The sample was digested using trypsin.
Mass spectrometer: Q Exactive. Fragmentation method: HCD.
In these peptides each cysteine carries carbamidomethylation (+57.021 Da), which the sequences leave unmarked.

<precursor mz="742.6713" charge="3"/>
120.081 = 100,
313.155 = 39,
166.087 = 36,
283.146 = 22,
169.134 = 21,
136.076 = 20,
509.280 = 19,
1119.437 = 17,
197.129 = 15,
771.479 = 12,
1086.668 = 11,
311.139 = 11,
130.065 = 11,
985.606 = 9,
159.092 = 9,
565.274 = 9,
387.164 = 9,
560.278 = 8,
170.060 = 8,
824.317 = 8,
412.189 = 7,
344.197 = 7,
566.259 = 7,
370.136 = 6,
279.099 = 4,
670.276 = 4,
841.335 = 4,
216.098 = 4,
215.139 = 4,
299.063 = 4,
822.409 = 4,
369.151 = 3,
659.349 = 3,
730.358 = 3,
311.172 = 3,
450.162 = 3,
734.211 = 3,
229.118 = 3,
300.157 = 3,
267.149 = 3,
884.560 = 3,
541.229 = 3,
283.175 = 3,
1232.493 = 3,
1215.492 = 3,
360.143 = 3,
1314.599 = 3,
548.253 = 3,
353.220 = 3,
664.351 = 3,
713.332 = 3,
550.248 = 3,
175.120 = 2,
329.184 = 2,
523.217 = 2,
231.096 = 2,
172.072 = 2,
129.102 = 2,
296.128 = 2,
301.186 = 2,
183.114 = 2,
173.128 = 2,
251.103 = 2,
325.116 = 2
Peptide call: FYTEEGNYDLVGNNTPVFF - firm
Mods: none
Molecular formula: C104H140N22O33
Theoretical neutral mass: 2224.9953 Da
Precursor mass error: -1.5 ppm
Bond coverage: 10 of 18
Specificity: one end was not made by the enzyme
Fragment assignments: 120.081 [imm. F]; 136.076 [imm. Y]; 166.087 [y1]; 169.134 [internal PV-CO]; 172.072 [internal GN]; 197.129 [internal PV]; 216.098 [internal NT]; 229.118 [internal DL]; 231.096 [internal TE]; 251.103 [internal YD-CO]; 279.099 [internal YD]; 283.146 [a2]; 311.139 [b2]; 313.155 [y2]; 344.197 [internal PVF]; 360.143 [internal TEE]; 387.164 [internal GNNT]; 412.189 [b3]; 450.162 [internal GNYD]; 509.280 [y4]; 523.217 [b4-H2O]; 541.229 [b4]; 670.276 [b5]; 824.317 [b7-NH3]; 841.335 [b7]; 1119.437 [b9]; 1215.492 [b10-NH3]; 1232.493 [b10]